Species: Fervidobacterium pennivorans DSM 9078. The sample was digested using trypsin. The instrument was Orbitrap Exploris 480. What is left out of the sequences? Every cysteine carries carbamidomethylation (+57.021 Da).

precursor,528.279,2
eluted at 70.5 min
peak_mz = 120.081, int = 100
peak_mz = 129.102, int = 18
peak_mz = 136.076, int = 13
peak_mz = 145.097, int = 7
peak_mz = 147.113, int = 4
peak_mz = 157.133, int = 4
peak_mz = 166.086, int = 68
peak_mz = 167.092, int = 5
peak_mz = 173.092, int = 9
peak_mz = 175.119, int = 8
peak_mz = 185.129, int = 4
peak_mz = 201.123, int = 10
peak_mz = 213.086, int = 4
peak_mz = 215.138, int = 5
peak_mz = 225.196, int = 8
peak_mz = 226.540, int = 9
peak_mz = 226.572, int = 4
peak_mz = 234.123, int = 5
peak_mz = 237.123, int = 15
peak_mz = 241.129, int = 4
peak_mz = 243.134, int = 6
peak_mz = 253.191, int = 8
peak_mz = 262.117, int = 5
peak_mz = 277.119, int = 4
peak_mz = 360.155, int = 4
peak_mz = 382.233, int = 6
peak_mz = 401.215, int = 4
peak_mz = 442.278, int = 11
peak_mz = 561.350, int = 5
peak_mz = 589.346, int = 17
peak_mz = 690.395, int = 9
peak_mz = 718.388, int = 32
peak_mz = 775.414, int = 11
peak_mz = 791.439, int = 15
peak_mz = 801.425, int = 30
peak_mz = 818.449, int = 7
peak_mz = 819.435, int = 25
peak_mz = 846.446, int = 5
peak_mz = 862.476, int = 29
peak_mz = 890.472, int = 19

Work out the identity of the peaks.
166.09 = y1, 237.12 = y2, 442.28 = b4, 589.35 = b5, 718.39 = b6, 819.44 = b7, 890.47 = b8, 241.13 = b2-NH3, 801.43 = b7-H2O, 401.22 = b7-H2O++, 561.35 = a5, 690.40 = a6, 791.44 = a7, 862.48 = a8, 145.10 = internal-TA-CO, 157.13 = internal-LA-CO, 173.09 = internal-TA, 185.13 = internal-LA, 277.12 = internal-FE, 120.08 = F immonium, 167.09 = y1 iso1

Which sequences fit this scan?
TRLAFETAF - 99%

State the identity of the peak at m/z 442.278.
m/z 442.278 is b4: the first 4 residues (TRLA), charge 1+.

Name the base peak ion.
m/z 120.081 is F immonium: the immonium ion of phenylalanine.

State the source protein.
Ornithine carbamoyltransferase (argF, H9UC34), residues 60 to 68.

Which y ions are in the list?
y1 and y2.